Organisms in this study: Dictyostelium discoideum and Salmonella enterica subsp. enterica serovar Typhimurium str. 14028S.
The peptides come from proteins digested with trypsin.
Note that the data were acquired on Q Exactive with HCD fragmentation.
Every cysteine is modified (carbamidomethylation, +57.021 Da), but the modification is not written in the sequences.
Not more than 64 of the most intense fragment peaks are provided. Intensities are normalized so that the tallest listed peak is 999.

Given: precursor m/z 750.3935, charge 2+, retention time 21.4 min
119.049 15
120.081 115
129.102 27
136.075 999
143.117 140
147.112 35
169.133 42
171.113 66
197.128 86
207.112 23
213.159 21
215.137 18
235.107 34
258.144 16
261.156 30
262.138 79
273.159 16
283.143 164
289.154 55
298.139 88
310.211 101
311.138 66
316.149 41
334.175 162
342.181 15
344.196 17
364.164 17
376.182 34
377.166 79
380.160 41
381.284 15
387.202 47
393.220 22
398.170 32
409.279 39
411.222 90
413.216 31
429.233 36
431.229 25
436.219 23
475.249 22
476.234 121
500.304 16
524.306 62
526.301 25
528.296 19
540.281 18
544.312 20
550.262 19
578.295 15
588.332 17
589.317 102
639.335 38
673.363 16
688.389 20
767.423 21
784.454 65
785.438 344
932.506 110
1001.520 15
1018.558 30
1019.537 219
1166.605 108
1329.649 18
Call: GLYFSFPVIVDN[Deamidated]K - very high
Modifications: deamidation on N12; Chemical formula: C73H106N14O20; Error: +1.1 ppm; Matched intensity: 81%; Protein match: Probable malate dehydrogenase 2, mitochondrial (mdhB, Q54D04); Location: 298-310; Neutral mass: 1498.772 Da; Order not shown by the fragments: G1-L2
Matched peaks:
mz,ion
120.081,F immonium
129.102,y1-H2O
136.075,Y immonium
143.117,a2
147.112,y1
169.133,int PV-CO
171.113,b2
197.128,int PV
207.112,int FS-CO
213.159,int VI
235.107,int FS
262.138,y2
283.143,int YF-CO
310.211,int PVI
311.138,int YF
334.175,b3
344.196,int FPV
377.166,y3
380.160,int YFS-H2O
393.220,y7++
398.170,int YFS
409.279,int PVIV
431.229,int SFPV
476.234,y4
524.306,int PVIVD
550.262,b5-H2O
589.317,y5
639.335,int PVIVDN[Deamidated]
688.389,y6
767.423,y7-H2O
785.438,y7
932.506,y8
1001.520,y9-H2O
1019.537,y9
1166.605,y10